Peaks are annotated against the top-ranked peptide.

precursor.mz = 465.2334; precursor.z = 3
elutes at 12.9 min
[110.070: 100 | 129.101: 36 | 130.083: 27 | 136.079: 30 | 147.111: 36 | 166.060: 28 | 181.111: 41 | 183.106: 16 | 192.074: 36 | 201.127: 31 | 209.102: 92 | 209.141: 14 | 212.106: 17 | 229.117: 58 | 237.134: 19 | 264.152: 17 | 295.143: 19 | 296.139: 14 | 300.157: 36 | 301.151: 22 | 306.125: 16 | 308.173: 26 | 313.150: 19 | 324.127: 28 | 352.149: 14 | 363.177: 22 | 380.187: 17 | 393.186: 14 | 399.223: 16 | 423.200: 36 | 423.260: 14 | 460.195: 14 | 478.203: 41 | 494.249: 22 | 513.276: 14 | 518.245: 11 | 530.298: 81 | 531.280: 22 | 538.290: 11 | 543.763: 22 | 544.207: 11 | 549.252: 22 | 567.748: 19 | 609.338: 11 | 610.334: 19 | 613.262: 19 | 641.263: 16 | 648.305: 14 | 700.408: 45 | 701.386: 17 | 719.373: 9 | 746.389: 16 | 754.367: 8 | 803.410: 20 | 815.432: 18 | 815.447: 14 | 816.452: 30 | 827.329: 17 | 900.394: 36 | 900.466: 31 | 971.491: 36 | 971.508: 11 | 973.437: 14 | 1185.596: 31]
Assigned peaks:
110.070	Imm-H
209.102	b2+
181.111	a2+
478.203	PGHAD internal
129.101	y1-H2O+
147.111	y1+
423.200	b4+
971.491	y9+
900.466	y8+
1185.596	y11+
324.127	HAD internal
130.083	y1-NH3+
308.173	b3+
363.177	APGH internal
543.763	y10++
494.249	b5+
803.410	y7+
567.748	b11++
212.106	b4++
641.263	PGHADY internal
746.389	y6+
296.139	b6++
393.186	b8++
423.260	y3+
648.305	b7+
609.338	y5+
538.290	y4+
Proposed peptide: AHVDAPGHADYIK 99%
Mods: none | Calculated mass: 1392.6786 Da | Error: -0.2 ppm | Explained intensity: 49% | Backbone bonds with an ion: 11 of 12 | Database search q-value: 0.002 | Stretches of unproven order: A1-H2

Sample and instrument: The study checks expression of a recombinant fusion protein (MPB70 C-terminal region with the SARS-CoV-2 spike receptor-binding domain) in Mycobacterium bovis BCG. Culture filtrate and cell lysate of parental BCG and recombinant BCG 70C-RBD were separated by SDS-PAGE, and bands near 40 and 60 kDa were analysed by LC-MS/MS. For digestion, trypsin was used. Spectra were acquired on TripleTOF 5600.